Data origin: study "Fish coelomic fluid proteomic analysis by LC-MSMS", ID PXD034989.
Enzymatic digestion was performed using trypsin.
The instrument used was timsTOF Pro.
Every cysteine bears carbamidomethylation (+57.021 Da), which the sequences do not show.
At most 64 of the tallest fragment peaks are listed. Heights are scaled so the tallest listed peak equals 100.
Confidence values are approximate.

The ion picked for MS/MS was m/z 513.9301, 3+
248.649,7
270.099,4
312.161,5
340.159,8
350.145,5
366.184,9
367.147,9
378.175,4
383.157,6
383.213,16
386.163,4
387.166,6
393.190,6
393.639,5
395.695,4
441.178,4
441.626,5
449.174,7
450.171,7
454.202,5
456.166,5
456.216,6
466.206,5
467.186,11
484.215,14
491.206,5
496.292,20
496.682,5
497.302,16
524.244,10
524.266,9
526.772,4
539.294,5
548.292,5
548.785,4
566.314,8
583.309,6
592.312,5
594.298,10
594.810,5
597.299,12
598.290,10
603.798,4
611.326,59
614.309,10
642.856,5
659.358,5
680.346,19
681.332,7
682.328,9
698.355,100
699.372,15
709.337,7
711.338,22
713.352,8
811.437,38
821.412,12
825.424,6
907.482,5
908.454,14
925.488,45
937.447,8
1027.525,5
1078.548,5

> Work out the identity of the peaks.
698.355 y6, 611.326 y5, 925.488 y8, 811.437 y7, 711.338 b8-H2O, 496.292 y4, 680.346 y6-H2O, 383.213 y3, 484.215 b6-H2O, 908.454 y8-NH3, 597.299 b7-H2O, 594.298 y5-NH3, 598.290 b7-NH3, 366.184 y3-NH3, 340.159 b4-H2O, 248.649 y4++, 681.332 y6-NH3, 825.424 b9-NH3, 583.309 y11-NH3++, 548.292 y10++, 907.482 y8-H2O, 1078.548 y10-NH3, 539.294 y10-H2O++

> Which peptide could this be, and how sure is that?
1) QGATSGLNLSDLHAR: high

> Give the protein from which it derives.
TNFR-Cys domain-containing protein (A0A8C9XQQ9, Sander lucioperca), residues 218 to 232 (shared; other genes: 1).

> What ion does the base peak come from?
The ion observed at m/z 698.355 is y6. It represents the last 6 residues (SDLHAR), charge 1+.

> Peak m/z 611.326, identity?
Identity of m/z 611.326: y5 - the last 5 residues (DLHAR), charge 1+.

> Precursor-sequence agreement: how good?
The calculated value is m/z 513.9340, and the resulting error is -7.6 ppm.